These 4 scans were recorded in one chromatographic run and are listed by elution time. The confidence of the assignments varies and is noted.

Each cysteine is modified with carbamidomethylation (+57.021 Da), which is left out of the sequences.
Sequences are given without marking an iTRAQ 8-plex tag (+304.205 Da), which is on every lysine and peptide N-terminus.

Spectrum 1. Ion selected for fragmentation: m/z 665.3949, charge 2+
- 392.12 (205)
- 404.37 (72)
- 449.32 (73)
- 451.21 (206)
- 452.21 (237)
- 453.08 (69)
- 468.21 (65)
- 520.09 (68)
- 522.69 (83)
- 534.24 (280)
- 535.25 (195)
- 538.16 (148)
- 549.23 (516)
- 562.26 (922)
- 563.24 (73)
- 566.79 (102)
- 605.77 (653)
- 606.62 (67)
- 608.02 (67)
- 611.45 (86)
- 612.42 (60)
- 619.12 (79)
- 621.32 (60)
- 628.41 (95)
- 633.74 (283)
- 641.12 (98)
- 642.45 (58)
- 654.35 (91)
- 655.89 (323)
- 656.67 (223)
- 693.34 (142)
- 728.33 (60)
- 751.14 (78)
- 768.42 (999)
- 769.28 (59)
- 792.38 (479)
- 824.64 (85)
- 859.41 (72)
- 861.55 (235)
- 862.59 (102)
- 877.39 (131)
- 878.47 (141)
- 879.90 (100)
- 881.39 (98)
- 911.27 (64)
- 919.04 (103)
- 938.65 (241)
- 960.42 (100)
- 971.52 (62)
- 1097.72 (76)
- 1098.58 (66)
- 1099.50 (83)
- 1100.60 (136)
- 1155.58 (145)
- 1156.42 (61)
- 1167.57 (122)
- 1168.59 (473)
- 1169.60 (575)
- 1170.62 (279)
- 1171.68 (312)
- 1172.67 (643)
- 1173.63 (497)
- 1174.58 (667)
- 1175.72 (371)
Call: SGLPPSQLAR [65%]
Observed mass: 1328.775 Da
Interpreted peaks: 768.42 y7; 881.39 y8; 938.65 y9; 392.12 b1; 449.32 b2; 562.26 b3; 971.52 b7; 1155.58 b9; 654.35 y6-NH3; 641.12 b4-H2O; 534.24 a3; 728.33 a5; 655.89 precursor-H2O++; 563.24 b3 13C; 769.28 y7 13C; 1156.42 b9 13C

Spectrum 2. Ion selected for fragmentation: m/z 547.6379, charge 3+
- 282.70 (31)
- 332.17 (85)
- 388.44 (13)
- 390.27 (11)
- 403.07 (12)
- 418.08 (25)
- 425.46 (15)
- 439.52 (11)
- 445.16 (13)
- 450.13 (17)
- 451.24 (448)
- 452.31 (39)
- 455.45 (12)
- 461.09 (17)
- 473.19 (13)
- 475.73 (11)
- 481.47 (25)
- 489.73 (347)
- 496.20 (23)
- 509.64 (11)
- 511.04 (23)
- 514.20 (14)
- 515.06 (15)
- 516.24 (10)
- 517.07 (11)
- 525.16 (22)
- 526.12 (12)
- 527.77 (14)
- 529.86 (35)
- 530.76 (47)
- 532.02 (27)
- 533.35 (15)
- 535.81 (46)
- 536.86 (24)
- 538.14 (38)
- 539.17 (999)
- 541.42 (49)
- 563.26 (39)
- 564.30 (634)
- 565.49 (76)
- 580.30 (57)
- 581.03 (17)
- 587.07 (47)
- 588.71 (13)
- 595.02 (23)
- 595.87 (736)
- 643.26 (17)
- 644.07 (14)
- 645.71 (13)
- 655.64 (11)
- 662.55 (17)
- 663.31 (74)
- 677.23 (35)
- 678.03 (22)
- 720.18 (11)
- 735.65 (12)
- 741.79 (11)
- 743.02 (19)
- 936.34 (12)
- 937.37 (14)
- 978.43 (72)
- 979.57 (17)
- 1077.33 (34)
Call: DAEDNEVIK [80%]
Observed mass: 1639.892 Da
Interpreted peaks: 451.24 y1; 564.30 y2; 282.70 y2++; 663.31 y3; 332.17 y3++; 978.43 b6; 489.73 b6++; 1077.33 b7; 539.17 b7++; 595.87 b8++; 452.31 y1 13C; 565.49 y2 13C; 979.57 b6 13C

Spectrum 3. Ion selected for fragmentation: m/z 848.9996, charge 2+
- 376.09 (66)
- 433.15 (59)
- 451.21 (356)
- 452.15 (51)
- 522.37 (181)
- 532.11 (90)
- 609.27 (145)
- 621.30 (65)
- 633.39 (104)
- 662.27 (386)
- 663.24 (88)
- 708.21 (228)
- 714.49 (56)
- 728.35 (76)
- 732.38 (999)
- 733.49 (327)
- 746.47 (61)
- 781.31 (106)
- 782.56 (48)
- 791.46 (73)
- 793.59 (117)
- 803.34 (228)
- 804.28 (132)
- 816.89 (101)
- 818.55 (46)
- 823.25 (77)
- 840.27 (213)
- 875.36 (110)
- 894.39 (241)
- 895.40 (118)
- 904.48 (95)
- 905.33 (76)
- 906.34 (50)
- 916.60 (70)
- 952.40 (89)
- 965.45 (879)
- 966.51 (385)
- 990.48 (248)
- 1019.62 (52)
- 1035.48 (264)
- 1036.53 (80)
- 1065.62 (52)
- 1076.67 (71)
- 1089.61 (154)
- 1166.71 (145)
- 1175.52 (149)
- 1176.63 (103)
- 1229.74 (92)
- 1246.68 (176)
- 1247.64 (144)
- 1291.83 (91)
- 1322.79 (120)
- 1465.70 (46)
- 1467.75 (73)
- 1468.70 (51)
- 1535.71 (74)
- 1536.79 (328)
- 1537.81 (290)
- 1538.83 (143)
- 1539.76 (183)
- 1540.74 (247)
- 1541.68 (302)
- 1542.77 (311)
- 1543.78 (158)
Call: GQSTLLMPNK [65%]
Observed mass: 1695.985 Da
Interpreted peaks: 451.21 y1; 662.27 y3; 793.59 y4; 1019.62 y6; 791.46 b5; 904.48 b6; 1035.48 b7; 1246.68 b9; 433.15 y1-H2O; 452.15 y1 13C; 663.24 y3 13C; 1036.53 b7 13C; 1247.64 b9 13C

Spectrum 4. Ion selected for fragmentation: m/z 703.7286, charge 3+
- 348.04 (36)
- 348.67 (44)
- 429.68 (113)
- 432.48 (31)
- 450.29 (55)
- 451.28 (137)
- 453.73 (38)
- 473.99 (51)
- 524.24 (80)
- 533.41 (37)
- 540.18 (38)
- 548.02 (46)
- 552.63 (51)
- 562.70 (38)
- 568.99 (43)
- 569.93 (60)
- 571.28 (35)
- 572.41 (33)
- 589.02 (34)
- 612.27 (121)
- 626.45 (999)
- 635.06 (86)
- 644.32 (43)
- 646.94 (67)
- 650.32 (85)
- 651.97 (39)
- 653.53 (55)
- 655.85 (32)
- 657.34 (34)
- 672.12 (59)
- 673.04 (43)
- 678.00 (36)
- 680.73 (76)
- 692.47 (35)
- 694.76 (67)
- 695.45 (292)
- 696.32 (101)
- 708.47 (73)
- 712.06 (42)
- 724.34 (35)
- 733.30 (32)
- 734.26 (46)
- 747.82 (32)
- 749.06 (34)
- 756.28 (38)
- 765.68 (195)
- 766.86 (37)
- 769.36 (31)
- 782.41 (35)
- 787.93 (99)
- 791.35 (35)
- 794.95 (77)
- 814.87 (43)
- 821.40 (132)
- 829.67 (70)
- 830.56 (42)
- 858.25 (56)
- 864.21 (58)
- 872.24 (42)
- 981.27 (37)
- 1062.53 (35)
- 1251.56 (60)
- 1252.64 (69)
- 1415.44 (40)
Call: VDFVVCNLYPFK [70%]
Observed mass: 2108.164 Da
Interpreted peaks: 451.28 y1; 695.45 y3; 429.68 y4++; 765.68 b4; 569.93 b7++; 1251.56 b8; 626.45 b8++; 821.40 b11-H2O++ or b11-NH3++; 696.32 y3 13C; 766.86 b4 13C

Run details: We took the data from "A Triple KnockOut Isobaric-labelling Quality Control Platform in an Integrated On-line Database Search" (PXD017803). Organism: Saccharomyces cerevisiae. Enzyme used for proteolysis: trypsin. Fragmented by CID. Expect fragment mass errors of up to 0.5 m/z.